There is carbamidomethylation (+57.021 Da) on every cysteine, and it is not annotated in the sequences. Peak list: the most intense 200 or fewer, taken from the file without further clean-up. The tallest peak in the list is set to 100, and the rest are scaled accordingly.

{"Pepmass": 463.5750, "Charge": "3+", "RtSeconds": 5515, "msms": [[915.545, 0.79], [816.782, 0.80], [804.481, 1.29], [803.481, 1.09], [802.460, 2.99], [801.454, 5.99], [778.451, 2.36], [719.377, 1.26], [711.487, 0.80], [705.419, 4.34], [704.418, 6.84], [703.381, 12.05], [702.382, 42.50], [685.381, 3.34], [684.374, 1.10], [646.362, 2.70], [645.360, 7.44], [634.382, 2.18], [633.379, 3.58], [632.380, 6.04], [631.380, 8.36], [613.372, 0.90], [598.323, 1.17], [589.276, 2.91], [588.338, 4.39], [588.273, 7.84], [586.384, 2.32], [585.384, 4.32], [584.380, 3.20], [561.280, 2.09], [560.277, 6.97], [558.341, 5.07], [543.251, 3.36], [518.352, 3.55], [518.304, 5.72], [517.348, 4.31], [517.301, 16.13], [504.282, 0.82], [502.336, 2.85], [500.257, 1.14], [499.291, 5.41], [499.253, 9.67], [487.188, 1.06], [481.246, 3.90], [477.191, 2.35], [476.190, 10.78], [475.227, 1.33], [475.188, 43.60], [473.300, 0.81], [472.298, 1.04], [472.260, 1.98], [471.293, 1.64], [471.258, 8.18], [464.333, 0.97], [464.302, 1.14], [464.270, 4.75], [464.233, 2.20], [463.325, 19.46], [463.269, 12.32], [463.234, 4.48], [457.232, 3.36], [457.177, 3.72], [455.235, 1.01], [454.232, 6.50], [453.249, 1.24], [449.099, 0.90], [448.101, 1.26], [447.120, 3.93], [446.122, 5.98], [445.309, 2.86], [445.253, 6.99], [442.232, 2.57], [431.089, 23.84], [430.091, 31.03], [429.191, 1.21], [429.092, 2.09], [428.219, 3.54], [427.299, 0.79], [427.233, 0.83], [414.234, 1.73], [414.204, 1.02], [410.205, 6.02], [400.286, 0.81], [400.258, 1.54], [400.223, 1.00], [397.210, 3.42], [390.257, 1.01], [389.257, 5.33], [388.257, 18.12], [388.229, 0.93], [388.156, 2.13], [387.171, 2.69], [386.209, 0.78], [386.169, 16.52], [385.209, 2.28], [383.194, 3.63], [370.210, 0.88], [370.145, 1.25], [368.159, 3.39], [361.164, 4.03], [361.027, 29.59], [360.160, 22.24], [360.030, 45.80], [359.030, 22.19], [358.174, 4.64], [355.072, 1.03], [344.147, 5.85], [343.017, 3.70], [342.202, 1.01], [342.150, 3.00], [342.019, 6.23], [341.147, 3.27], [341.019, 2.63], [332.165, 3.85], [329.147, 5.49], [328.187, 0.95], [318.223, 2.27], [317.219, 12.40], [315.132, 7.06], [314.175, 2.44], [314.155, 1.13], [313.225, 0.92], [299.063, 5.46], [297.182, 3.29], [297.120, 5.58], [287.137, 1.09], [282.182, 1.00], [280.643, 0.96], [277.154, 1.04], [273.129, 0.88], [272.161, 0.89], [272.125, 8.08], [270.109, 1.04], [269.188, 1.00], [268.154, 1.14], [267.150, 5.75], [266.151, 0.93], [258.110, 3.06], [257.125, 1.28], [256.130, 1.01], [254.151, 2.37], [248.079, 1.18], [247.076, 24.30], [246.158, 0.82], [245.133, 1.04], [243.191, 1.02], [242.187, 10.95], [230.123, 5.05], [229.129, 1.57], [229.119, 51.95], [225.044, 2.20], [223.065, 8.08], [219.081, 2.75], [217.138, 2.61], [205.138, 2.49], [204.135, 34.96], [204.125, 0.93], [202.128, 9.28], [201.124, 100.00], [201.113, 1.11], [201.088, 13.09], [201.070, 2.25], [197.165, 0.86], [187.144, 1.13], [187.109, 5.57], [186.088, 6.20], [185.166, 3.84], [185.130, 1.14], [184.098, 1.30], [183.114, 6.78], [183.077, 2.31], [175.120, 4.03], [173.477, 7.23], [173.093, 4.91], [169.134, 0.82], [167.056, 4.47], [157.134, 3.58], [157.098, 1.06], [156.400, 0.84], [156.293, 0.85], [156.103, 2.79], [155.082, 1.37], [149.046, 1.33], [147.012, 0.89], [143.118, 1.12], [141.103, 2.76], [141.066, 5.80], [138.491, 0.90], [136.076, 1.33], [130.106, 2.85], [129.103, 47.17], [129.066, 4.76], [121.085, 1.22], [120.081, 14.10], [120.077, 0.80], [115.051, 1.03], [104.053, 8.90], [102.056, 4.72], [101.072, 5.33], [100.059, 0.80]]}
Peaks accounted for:
- 204.135: y(2)
- 317.219: y(3)
- 388.257: y(4)
- 517.301: y(5)
- 588.338: y(6)
- 645.360: y(7)
- 702.382: y(8)
- 801.454: y(9)
- 229.119: b(2)
- 360.160: b(3)
- 475.188: b(4)
- 588.273: b(5)
- 187.109: y(2)-NH3
- 499.291: y(5)-H2O
- 314.175: y(7)-H2O(2+)
- 684.374: y(8)-H2O
- 457.177: b(4)-H2O
- 201.124: a(2)
- 332.165: a(3)
- 560.277: a(5)
- 101.072: internal GA-CO
- 115.051: internal GG
- 129.066: internal GA
- 129.103: internal VG-CO
- 157.098: internal VG
- 157.134: internal AL-CO
- 173.093: internal AE-CO
- 183.077: internal AE-H2O
- 185.130: internal AL
- 186.088: internal GGA
- 201.088: internal AE
- 217.138: internal LM-CO
- 219.081: internal MD-CO
- 242.187: internal LK
- 245.133: internal LM
- 247.076: internal MD
- 258.110: internal GAE
- 272.125: internal AEA
- 313.225: internal ALK
- 315.132: internal GGAE
- 328.187: internal DIV
- 329.147: internal GAEA
- 385.209: internal DIVG
- 102.056: Imm-E
- 104.053: Imm-M
- 130.106: internal VG-CO isotope
- 202.128: a(2) isotope
- 205.138: y(2) isotope
- 230.123: b(2) isotope
- 243.191: internal LK isotope
- 248.079: internal MD isotope
- 273.129: internal AEA isotope
- 318.223: y(3) isotope
- 361.164: b(3) isotope
- 386.209: internal DIVG isotope
- 389.257: y(4) isotope
- 390.257: y(4) 2nd isotope
- 476.190: b(4) isotope
- 477.191: b(4) 2nd isotope
- 518.304: y(5) isotope
- 561.280: a(5) isotope
- 589.276: b(5) isotope
- 646.362: y(7) isotope
- 703.381: y(8) isotope
- 802.460: y(9) isotope
Best hit: DLMDIVGGAEALKG (confidence 0.99)
PTMs: none
Chemical formula: C59H101N15O21S
Monoisotopic mass: 1387.7017 Da
Matched intensity: 54%
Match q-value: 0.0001
Source protein: ATP synthase gamma chain (atpG, Q72E03)
Residues: 278-291
Protein's organism: Nitratidesulfovibrio vulgaris
Stretches of unproven order: D1-L2, K13-G14
Further peaks fit a co-eluting peptide: KATVALVADTLRK (3+, m/z 462.62): b(4) 400.258, b(5) 471.293, y(4) 517.348, b(6) 584.380, y(5) 632.380

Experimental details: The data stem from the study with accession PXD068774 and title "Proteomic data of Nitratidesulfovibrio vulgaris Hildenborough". In terms of species, the sample is from Nitratidesulfovibrio vulgaris str. Hildenborough. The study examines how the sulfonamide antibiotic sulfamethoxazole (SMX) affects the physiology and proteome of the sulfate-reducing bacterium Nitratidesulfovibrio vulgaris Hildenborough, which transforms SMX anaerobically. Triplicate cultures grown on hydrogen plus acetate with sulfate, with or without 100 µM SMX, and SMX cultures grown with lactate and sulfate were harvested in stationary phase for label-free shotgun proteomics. Experimental condition: strain: Hildenborough DSM 644; material: whole cell pellet; treatment: no sulfamethoxazole; dose: 0 µM; medium: hydrogen, acetate, sulfate; time: day 31, late stationary phase; extract: tryptic digest of crude extract. Digest: trypsin. Peptides were fragmented with HCD and the spectra were recorded on Orbitrap Fusion.